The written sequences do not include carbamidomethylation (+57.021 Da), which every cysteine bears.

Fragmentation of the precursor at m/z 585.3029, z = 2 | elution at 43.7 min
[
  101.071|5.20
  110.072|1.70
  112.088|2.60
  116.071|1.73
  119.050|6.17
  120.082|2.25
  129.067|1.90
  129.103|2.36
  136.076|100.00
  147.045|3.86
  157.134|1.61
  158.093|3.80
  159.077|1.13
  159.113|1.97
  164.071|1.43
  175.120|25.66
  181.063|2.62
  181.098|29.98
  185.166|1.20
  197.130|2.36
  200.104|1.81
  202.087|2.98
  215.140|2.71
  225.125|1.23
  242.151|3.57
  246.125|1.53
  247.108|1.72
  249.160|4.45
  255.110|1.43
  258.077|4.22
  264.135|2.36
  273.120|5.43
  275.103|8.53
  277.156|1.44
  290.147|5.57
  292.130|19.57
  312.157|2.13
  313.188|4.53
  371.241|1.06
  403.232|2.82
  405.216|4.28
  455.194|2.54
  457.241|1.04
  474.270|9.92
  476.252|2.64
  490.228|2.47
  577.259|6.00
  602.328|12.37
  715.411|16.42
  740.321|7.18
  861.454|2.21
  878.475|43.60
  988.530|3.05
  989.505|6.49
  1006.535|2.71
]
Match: YQYLQAIDR 70% / YQYIQAIDR 25%
The I/L forms fit the peaks equally well.
Observed mass: 1168.591 Da
Ions assigned, assuming the first: 101.071 Imm-Q; 112.088 Imm-R-17; 136.076 Imm-Y; 158.093 y1-17; 175.120 y1; 200.104 int(QA); 242.151 int(LQ); 249.160 int(YL-28); 264.135 a2; 273.120 y2-17; 275.103 b2-17; 277.156 int(YL); 290.147 y2; 292.130 b2; 313.188 int(LQA); 403.232 y3; 405.216 int(QYL); 455.194 b3; 457.241 y4-17; 474.270 y4; 476.252 int(YLQA); 602.328 y5; 715.411 y6; 861.454 y7-17; 878.475 y7; 988.530 y8-18; 989.505 y8-17; 1006.535 y8

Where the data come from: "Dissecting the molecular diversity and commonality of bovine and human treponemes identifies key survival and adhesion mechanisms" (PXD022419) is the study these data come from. The enzyme used for digestion was trypsin. Measurements were performed with Q Exactive as the instrument.